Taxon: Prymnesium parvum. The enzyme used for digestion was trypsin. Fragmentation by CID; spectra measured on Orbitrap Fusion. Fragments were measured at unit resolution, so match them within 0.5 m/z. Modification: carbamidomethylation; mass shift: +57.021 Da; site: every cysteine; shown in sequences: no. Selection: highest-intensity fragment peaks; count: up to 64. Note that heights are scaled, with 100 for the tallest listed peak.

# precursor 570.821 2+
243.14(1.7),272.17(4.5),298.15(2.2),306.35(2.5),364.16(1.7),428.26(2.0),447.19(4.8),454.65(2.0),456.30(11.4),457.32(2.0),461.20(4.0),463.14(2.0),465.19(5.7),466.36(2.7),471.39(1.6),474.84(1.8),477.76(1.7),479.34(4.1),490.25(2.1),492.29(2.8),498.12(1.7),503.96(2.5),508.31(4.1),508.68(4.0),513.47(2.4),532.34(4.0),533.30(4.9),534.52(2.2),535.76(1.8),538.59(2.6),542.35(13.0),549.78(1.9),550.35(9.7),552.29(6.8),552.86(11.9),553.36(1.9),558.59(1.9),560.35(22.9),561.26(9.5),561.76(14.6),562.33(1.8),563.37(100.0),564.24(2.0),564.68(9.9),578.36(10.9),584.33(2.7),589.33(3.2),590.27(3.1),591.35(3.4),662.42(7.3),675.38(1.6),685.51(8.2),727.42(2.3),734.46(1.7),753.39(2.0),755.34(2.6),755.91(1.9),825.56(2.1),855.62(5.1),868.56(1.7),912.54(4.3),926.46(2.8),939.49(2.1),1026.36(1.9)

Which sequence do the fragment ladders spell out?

Precursor at m/z 570.821 and 2+, hence neutral mass 1139.627 Da.

y series, read from the C-terminus, beginning at water plus a proton (19.018):
y2 272.17: +253.15 = perhaps P + R (order unknown)
y 563.37: +291.20 = perhaps C(+57.02) + M, or K/Q + Y (order unknown)
y 662.42: +99.05 = V
y 825.56: +163.14 = Y
y 926.46: +100.90 = T
Mass difference, last y ion to MH+: 214.17 = perhaps D + V, or L/I + T (order unknown)

b ions, from the N-terminus, starting at a proton (1.007):
b 479.34: +478.33 = a stretch that the mass alone does not identify
b 578.36: +99.02 = V
b 675.38: +97.02 = P

Joining the ladders at b 675.38 and y 272.17: 194.09 = perhaps G + H, or P + P (order unknown)

The steps fix <214.17>TYVP<194.09><253.15>, where a mass stands for residues that they leave open.

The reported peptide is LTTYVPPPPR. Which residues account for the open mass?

214.17: LT, 214.132 by calculation
194.09: PP, 194.106 by calculation
253.15: PR, 253.154 by calculation
Its calculated mass is 1139.634 Da, and the precursor gives 1139.627.

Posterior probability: 0.99
Marked peaks: 563.37 -> y5; 560.35 -> b5-H2O; 561.76 -> p-H2O^2+; 578.36 -> b5; 550.35 -> a5; 561.26 -> b5-H2O iso1; 662.42 -> y6; 272.17 -> y2; 479.34 -> b4; 461.20 -> b4-H2O; 926.46 -> y8; 298.15 -> b3-H2O; 825.56 -> y7; 564.24 -> y5 iso1; 675.38 -> b6